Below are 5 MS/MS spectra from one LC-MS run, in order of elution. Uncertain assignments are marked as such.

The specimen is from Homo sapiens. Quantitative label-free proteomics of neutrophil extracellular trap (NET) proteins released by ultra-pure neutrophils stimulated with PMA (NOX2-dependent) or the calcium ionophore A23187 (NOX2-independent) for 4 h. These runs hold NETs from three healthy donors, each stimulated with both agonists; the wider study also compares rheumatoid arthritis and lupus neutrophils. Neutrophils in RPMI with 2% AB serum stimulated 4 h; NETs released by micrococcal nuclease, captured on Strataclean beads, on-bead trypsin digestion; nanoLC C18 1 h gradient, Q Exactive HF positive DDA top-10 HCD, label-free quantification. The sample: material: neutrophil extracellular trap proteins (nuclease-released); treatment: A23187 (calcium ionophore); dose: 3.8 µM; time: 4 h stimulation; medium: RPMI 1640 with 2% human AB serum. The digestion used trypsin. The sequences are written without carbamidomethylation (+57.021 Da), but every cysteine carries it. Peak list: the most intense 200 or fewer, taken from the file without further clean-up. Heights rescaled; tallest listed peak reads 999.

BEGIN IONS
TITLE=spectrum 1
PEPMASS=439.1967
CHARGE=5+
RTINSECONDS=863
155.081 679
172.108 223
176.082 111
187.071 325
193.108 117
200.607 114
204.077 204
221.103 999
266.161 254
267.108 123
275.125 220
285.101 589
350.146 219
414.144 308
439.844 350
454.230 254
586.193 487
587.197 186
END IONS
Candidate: M(+15.99)HEGDEGPGHHHKPGLGEGTP
Confidence: tentative, 60%
Lower-ranked matches: none of these (tentative, 40%)
Annotation:
221.10 b2-CH4SO+
285.10 b2+
350.15 b3-CH4SO+
414.14 b3+
454.23 int PGLGE
586.19 b5+
587.20 b5+ iso1

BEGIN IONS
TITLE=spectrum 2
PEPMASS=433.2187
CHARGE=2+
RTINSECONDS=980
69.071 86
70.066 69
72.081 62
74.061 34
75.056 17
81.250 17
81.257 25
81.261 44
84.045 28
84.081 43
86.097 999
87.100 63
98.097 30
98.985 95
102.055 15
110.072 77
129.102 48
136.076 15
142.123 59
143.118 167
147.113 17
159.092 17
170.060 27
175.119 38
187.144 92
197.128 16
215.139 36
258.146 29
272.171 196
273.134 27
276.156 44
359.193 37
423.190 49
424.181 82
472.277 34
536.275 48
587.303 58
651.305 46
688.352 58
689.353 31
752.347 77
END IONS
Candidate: ITDLM(+15.99)EK
Confidence: confident, 99%
PTMs: oxidation on M5
Chemical formula: C36H64N8O14S
Cleavages seen: 6 of 6
Annotation:
74.06 immonium T
84.05 immonium E-H2O
84.08 immonium K-NH3
86.10 immonium L/I
87.10 immonium L/I iso1
102.06 immonium E
129.10 y1-H2O+
147.11 y1+
187.14 a2+
197.13 b2-H2O+
215.14 b2+
258.15 y2-H2O+
276.16 y2+
359.19 y3-CH4SO+
423.19 y3+
472.28 y4-CH4SO+
536.28 y4+
587.30 y5-CH4SO+
651.31 y5+
688.35 y6-CH4SO+
689.35 y6-CH4SO+ iso1
752.35 y6+

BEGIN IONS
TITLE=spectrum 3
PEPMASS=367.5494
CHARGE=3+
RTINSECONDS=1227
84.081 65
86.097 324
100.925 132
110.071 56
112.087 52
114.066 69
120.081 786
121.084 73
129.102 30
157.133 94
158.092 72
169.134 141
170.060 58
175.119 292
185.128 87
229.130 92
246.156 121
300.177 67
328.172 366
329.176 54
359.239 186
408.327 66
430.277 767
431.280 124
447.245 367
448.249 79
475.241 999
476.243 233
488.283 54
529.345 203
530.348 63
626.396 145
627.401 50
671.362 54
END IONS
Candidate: RNGFPVALAR
Confidence: confident, 99%
PTMs: none
Chemical formula: C49H81N17O12
Cleavages seen: 7 of 9
Annotation:
86.10 immonium L/I
112.09 immonium R-NH3
120.08 immonium F
121.08 immonium F iso1
157.13 int AL-CO
158.09 y1-NH3+
175.12 y1+
185.13 int AL
229.13 y2-NH3+
246.16 y2+
300.18 a3+
328.17 b3+
329.18 b3+ iso1
359.24 y3+
430.28 y4+
431.28 y4+ iso1
447.25 a4+
448.25 a4+ iso1
475.24 b4+
476.24 b4+ iso1
529.35 y5+
530.35 y5+ iso1
626.40 y6+
627.40 y6+ iso1
671.36 b6+

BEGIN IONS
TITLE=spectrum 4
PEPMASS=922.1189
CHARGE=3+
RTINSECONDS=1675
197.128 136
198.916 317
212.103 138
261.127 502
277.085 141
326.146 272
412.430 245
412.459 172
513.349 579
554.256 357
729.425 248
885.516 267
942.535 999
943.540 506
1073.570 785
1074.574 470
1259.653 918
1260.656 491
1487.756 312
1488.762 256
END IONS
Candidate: LM(+15.99)EQYGTPNNIDIWMGGVSEPLKR
Confidence: fairly confident, 90%
PTMs: oxidation on M2
Chemical formula: C121H190N32O38S2
Cleavages seen: 8 of 23
Annotation:
197.13 b2-CH4SO+
212.10 int PN
261.13 b2+
277.09 int M(+15.99)E
326.15 int PNN
513.35 y4+
554.26 int PNNID
729.43 y6+
885.52 y8+
942.54 y9+
943.54 y9+ iso1
1073.57 y10+
1074.57 y10+ iso1
1259.65 y11+
1260.66 y11+ iso1
1487.76 y13+
1488.76 y13+ iso1

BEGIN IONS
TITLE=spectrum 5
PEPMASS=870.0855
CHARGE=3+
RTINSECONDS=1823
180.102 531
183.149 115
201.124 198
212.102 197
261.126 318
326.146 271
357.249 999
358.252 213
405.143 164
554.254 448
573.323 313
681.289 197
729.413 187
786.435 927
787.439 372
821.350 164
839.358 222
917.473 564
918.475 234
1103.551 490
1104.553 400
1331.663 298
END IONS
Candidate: LM(+15.99)EQYGTPNNIDIWMGGVSEPLK
Confidence: fairly confident, 90%
PTMs: oxidation on M2
Chemical formula: C115H178N28O37S2
Cleavages seen: 10 of 22
Annotation:
212.10 int PN
261.13 b2+
326.15 int PNN
357.25 y3+
358.25 y3+ iso1
405.14 int M(+15.99)EQ
554.25 int PNNID
573.32 y5+
681.29 b5+
729.41 y7+
786.44 y8+
787.44 y8+ iso1
821.35 b7-H2O+
839.36 b7+
917.47 y9+
918.48 y9+ iso1
1103.55 y10+
1104.55 y10+ iso1
1331.66 y12+